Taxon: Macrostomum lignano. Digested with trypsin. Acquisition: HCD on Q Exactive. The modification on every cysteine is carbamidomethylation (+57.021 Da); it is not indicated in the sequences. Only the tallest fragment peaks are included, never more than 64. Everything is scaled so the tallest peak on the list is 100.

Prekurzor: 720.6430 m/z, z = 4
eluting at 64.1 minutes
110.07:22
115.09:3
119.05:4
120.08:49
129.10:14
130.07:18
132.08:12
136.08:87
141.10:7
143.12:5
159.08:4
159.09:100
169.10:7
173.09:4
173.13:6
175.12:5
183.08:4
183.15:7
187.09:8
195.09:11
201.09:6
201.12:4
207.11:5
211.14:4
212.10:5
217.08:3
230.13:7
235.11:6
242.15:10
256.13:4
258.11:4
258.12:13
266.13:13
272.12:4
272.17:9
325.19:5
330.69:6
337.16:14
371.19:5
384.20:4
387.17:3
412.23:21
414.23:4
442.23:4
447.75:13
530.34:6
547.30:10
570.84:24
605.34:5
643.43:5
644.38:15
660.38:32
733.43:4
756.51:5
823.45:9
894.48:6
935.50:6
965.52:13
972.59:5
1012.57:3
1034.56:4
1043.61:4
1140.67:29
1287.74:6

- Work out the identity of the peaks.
  110.07 (Imm-H) | 120.08 (Imm-F) | 129.10 (y1-H2O) | 136.08 (Imm-Y) | 141.10 (AP-CO internal) | 159.08 (AS internal) | 159.09 (Imm-W) | 169.10 (AP internal) | 173.09 (AE-CO internal) | 183.08 (AE-H2O internal) | 183.15 (PI-CO internal) | 195.09 (b2) | 201.09 (AE internal) | 207.11 (YA-CO internal) | 211.14 (PI internal) | 217.08 (SE internal) | 230.13 (AW-CO internal) | 235.11 (YA internal) | 242.15 (AGL internal) | 256.13 (PAS internal) | 258.11 (EAG internal) | 258.12 (AW internal) | 266.13 (b3) | 272.12 (AEA internal) | 330.69 (b7++) | 337.16 (b4) | 371.19 (EAGL internal) | 387.17 (WAE internal) | 412.23 (b8++) | 447.75 (b9++) | 530.34 (y4) | 547.30 (b6) | 570.84 (y10++) | 643.43 (y5) | 644.38 (y11++) | 660.38 (b7) | 756.51 (y6) | 823.45 (b8) | 894.48 (b9) | 965.52 (b10) | 972.59 (y8) | 1043.61 (y9) | 1140.67 (y10) | 1287.74 (y11)

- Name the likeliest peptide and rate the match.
  #1 GHAAPILYAAWAEAGLFPASELLNLRK	0.99

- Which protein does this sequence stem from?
  transketolase (A0A1I8IDB7), residues 698 to 724; number of other genes with the same peptide: 4.

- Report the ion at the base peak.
  The peak at m/z 159.09 is Imm-W: the immonium ion of tryptophan.

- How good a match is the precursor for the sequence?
  The calculated m/z comes out at 720.6446, for an error of -2.3 ppm.